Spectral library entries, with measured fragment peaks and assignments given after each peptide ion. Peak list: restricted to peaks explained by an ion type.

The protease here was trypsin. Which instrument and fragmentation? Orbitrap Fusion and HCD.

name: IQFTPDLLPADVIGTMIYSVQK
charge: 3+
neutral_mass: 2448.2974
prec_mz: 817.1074
mass_to_charge: [225.122, 242.148, 258.143, 275.170, 284.122, 326.169, 383.190, 389.216, 439.253, 461.269, 490.263, 496.274, 624.332, 737.415, 761.396, 815.425, 868.457, 910.496, 928.508, 969.501, 1026.521, 1139.605, 1211.621, 1521.789, 1522.792]
int: [14, 56, 16, 13, 91, 22, 43, 13, 22, 38, 19, 21, 33, 39, 14, 26, 34, 17, 54, 26, 100, 38, 20, 12, 12]
ion: ["b2-NH3", "b2", "y2-NH3", "y2", "int. PAD", "int. PDL", "int. PADV", "b3", "int. PDLL", "y4", "b4", "int. PADVI", "y5", "y6", "y14++", "b7", "y7", "b8-H2O", "b8", "y8", "y9", "y10", "b11", "y14", "y14 13C"]
Estimated confidence: firm

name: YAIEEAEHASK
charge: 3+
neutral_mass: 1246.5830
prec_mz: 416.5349
mass_to_charge: [129.102, 130.085, 136.075, 147.112, 157.133, 173.091, 181.107, 185.127, 201.086, 207.112, 209.102, 215.138, 231.096, 234.143, 235.106, 241.080, 243.132, 259.091, 267.107, 305.180, 321.662, 338.144, 377.178, 409.181, 424.228, 441.698, 442.238, 467.186, 507.246, 571.279, 642.316, 753.348, 771.358, 882.388, 900.399]
int: [8, 4, 100, 7, 27, 2, 2, 8, 2, 36, 7, 14, 3, 5, 13, 3, 10, 2, 2, 7, 1, 3, 2, 2, 2, 7, 11, 2, 2, 4, 10, 4, 13, 6, 19]
ion: ["y1-H2O", "y1-NH3", "Y immonium", "y1", "int. AI-CO", "int. EA-CO", "int. HA-CO", "int. AI", "int. EA", "a2", "int. HA", "int. IE-CO", "int. EE-CO", "y2", "b2", "int. EE-H2O", "int. IE", "int. EE", "int. EH", "y3", "y6++", "int. AEH", "y7-H2O++", "int. AEHA", "y4-H2O", "y8-H2O++", "y4", "int. EAEH", "y9++", "y5", "y6", "y7-H2O", "y7", "y8-H2O", "y8"]
Estimated confidence: firm